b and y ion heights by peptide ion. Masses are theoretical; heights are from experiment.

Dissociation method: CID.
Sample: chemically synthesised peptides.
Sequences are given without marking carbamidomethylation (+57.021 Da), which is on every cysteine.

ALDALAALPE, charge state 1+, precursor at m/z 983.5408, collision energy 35
[484.2766,1] "b5"
[555.3137,4] "b6"
[626.3508,35] "b7"
[739.4349,100] "b8"

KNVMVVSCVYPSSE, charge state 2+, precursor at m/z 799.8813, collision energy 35
[235.0925,1] "y2"
[322.1245,1] "y3"
[342.2136,2] "b3"
[419.1772,59] "y4"
[473.2541,4] "b4"
[572.3225,23] "b5"
[582.2406,32] "y5"
[590.7963,1] "b10++"
[639.3227,2] "b11++"
[671.3909,38] "b6"
[681.3090,3] "y6"
[682.8387,1] "b12++"
[726.3547,7] "b13++"
[758.4229,8] "b7"
[841.3397,5] "y7"
[918.4536,4] "b8"
[928.3717,31] "y8"
[1017.5220,34] "b9"
[1027.4401,22] "y9"
[1126.5085,5] "y10"
[1180.5853,100] "b10"
[1257.5490,2] "y11"
[1356.6174,1] "y12"
[1364.6702,2] "b12"

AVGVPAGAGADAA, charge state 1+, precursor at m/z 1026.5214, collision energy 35
[495.2926,1] "b6"
[532.2361,6] "y7"
[552.3140,1] "b7"
[623.3511,6] "b8"
[680.3726,2] "b9"
[700.3260,100] "y9"
[751.4097,7] "b10"
[799.3945,3] "y10"
[856.4159,13] "y11"
[866.4366,13] "b11"
[937.4738,23] "b12"

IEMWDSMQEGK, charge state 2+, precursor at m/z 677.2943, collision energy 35
[204.1343,4] "y2"
[243.1339,35] "b2"
[333.1768,9] "y3"
[374.1744,29] "b3"
[461.2354,13] "y4"
[490.7108,3] "y8++"
[556.2310,65] "y9++"
[560.2537,17] "b4"
[592.2759,9] "y5"
[620.7523,9] "y10++"
[762.3127,5] "b6"
[794.3349,64] "y7"
[893.3532,7] "b7"
[980.4142,69] "y8"
[1021.4117,11] "b8"
[1111.4547,100] "y9"
[1150.4543,10] "b9"
[1207.4758,5] "b10"
[1240.4973,5] "y10"

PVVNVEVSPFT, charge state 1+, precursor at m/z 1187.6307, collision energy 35
[364.1867,5] "y3"
[410.2398,30] "b4"
[451.2187,7] "y4"
[509.3082,18] "b5"
[550.2871,3] "y5"
[638.3508,100] "b6"
[679.3297,3] "y6"
[737.4192,64] "b7"
[778.3981,6] "y7"
[824.4512,48] "b8"
[892.4411,4] "y8"
[921.5040,5] "b9"
[1068.5724,42] "b10"

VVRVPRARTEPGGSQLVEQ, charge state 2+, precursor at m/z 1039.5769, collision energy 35
[688.3995,1] "b13++"
[902.0210,7] "b17++"
[914.4578,8] "y9"
[934.6057,1] "b8"
[940.5085,1] "y17++"
[966.5423,100] "b18++"
[1164.6960,3] "b10"
[1371.6863,1] "y13"

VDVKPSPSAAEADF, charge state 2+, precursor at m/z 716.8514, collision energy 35
[215.1026,3] "b2"
[281.1132,9] "y2"
[314.1711,6] "b3"
[352.1503,7] "y3"
[405.7214,1] "b8++"
[441.2400,4] "b9++"
[442.2660,10] "b4"
[476.7585,5] "b10++"
[481.1929,8] "y4"
[539.3188,2] "b5"
[541.2798,26] "b11++"
[552.2300,12] "y5"
[560.2695,2] "y11++"
[576.7984,25] "b12++"
[609.8037,27] "y12++"
[623.2672,8] "y6"
[626.3508,16] "b6"
[634.3119,100] "b13++"
[667.3171,19] "y13++"
[710.2991,1] "y7"
[807.3519,15] "y8"
[810.4356,8] "b8"
[881.4727,28] "b9"
[894.3840,2] "y9"
[952.5098,27] "b10"
[991.4367,54] "y10"
[1081.5524,29] "b11"
[1119.5317,12] "y11"
[1152.5895,27] "b12"
[1218.6001,8] "y12"
[1267.6165,3] "b13"

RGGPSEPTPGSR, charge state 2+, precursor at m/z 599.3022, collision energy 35
[175.1190,3] "y1"
[214.1299,2] "b2"
[271.1513,1] "b3"
[416.2252,14] "y4"
[440.2196,2] "b9++"
[455.2361,7] "b5"
[521.2516,1] "y11++"
[584.2787,100] "b6"
[614.3256,92] "y6"
[681.3315,2] "b7"
[743.3682,3] "y7"
[782.3792,42] "b8"
[927.4531,4] "y9"
[936.4534,4] "b10"
[984.4745,6] "y10"
[1023.4854,12] "b11"
[1041.4960,22] "y11"

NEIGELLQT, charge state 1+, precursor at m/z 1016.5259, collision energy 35
[357.1768,9] "b3"
[414.1983,3] "b4"
[474.2922,4] "y4"
[543.2409,14] "b5"
[603.3348,9] "y5"
[656.3250,51] "b6"
[660.3563,9] "y6"
[769.4091,74] "b7"
[773.4404,26] "y7"
[897.4677,100] "b8"
[902.4829,3] "y8"

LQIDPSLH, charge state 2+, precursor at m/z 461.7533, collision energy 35
[156.0768,2] "y1"
[242.1499,59] "b2"
[355.2340,11] "b3"
[356.1928,3] "y3"
[405.2112,7] "y7++"
[453.2456,52] "y4"
[470.2609,7] "b4"
[568.2725,25] "y5"
[681.3566,100] "y6"
[767.4298,2] "b7"

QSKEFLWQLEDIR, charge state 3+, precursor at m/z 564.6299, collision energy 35
[175.1190,4] "y1"
[288.2030,100] "y2"
[323.1819,8] "y5++"
[344.1928,4] "b3"
[367.1976,3] "b6++"
[387.2112,15] "y6++"
[403.2299,15] "y3"
[460.2372,19] "b7++"
[480.2509,32] "y7++"
[524.2665,50] "b8++"
[532.2725,65] "y4"
[536.7929,4] "y8++"
[580.8086,21] "b9++"
[620.3038,3] "b5"
[645.3566,97] "y5"
[702.8433,51] "b11++"
[733.3879,15] "b6"
[738.8959,6] "y11++"
[759.3854,3] "b12++"
[773.4152,36] "y6"
[782.4119,3] "y12++"
[919.4672,10] "b7"
[959.4945,6] "y7"
[1047.5258,3] "b8"

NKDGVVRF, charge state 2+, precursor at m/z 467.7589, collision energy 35
[166.0863,4] "y1"
[208.1004,3] "b4++"
[243.1452,17] "b2"
[322.1874,8] "y2"
[358.1721,22] "b3"
[385.2194,26] "b7++"
[410.7374,16] "y7++"
[421.2558,19] "y3"
[514.2620,6] "b5"
[520.3242,4] "y4"
[577.3456,53] "y5"
[613.3304,3] "b6"
[692.3726,100] "y6"
[769.4315,2] "b7"

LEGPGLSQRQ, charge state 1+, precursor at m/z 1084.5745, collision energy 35
[654.3457,2] "b7"
[688.3737,1] "y6"
[782.4043,1] "b8"
[785.4265,4] "y7"
[842.4479,100] "y8"
[938.5054,18] "b9"